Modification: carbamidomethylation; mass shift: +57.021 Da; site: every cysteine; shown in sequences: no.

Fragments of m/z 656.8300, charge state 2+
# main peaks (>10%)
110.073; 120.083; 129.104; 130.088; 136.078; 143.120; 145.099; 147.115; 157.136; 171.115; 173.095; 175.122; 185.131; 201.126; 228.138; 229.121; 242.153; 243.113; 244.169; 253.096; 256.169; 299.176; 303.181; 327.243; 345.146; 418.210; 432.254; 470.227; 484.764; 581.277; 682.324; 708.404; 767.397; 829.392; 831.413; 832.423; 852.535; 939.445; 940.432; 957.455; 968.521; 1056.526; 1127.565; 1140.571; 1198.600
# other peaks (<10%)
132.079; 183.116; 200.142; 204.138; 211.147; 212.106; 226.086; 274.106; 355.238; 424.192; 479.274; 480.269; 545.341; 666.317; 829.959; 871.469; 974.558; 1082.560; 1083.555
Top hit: IAAVQFTYDQR at M+1 (90%)
Molecular formula: C59H90N16O18 | Calculated mass: 1310.6619 Da | Intensity explained: 62% | Measured neutral mass: 1311.645 Da (M+1 peak) | Order not shown by the fragments: none
Fragment assignments:
* 120.083 = imm(F)
* 136.078 = imm(Y)
* 143.120 = internal AV-CO
* 157.136 = a_2
* 171.115 = internal AV
* 175.122 = y_1
* 185.131 = b_2
* 200.142 = internal VQ-CO
* 228.138 = internal VQ
* 242.153 = internal AAV
* 256.169 = b_3
* 299.176 = internal AVQ
* 303.181 = y_2
* 327.243 = a_4
* 355.238 = b_4
* 418.210 = y_3
* 470.227 = y_7-H2O(2+)
* 581.277 = y_4
* 682.324 = y_5
* 829.392 = y_6
* 939.445 = y_7-H2O
* 940.432 = y_7-NH3
* 957.455 = y_7
* 1056.526 = y_8
* 1127.565 = y_9
* 1198.600 = y_10

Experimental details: Sample: Homo sapiens. Protease: trypsin. Fragmentation was carried out by HCD.